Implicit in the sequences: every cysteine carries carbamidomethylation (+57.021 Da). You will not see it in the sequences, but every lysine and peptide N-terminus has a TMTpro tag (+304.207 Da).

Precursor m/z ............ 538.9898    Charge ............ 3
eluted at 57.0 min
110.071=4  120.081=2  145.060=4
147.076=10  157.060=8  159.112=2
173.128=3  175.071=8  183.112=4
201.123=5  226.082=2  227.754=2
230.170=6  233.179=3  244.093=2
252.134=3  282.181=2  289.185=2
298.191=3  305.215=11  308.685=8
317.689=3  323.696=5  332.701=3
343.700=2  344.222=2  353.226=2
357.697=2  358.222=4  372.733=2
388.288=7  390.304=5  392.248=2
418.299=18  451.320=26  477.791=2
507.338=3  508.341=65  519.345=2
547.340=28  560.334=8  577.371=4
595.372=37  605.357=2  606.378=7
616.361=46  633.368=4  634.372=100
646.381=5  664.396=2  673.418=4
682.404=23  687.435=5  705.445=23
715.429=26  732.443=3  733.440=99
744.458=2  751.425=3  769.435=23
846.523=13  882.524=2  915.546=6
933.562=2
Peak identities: 451.320 y1 +K | 508.341 y2 +G | 595.372 y3 +S | 298.191 y3 2+ | 682.404 y4 +S | 769.435 y5 +S | 882.524 y6 +L | 418.299 b1 +I | 547.340 b2 +E | 634.372 b3 +S | 733.440 b4 +V | 846.523 b5 +L | 933.562 b6 +S | 289.185 y3-H2O 2+ | 664.396 y4-H2O | 332.701 y4-H2O 2+ | 751.425 y5-H2O | 616.361 b3-H2O | 715.429 b4-H2O | 915.546 b6-H2O | 390.304 a1 | 519.345 a2 | 606.378 a3 | 705.445 a4 | 145.060 int. SG | 147.076 int. SS-CO | 157.060 int. SS-H2O | 173.128 int. LS-CO | 175.071 int. SS | 183.112 int. LS-H2O | 201.123 int. LS | 305.215 whole tag
Candidates:
  IESVLSSSGK [very strong, 99%]
Molecular formula: C58[13C]14H125N13[15N]4O23
Share of listed intensity explained: 85%
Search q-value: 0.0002
Source protein: Ganglioside GM2 activator (GM2A, P17900)
Protein positions: 170-179
Protein's organism: Homo sapiens
Measured neutral mass: 1613.948 Da
Order not shown by the fragments: none

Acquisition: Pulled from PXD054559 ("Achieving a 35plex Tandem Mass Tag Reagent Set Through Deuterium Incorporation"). The sample under study is from Homo sapiens. Experimental condition: material: cells. The digesting enzyme was trypsin. Peptides were fragmented with HCD.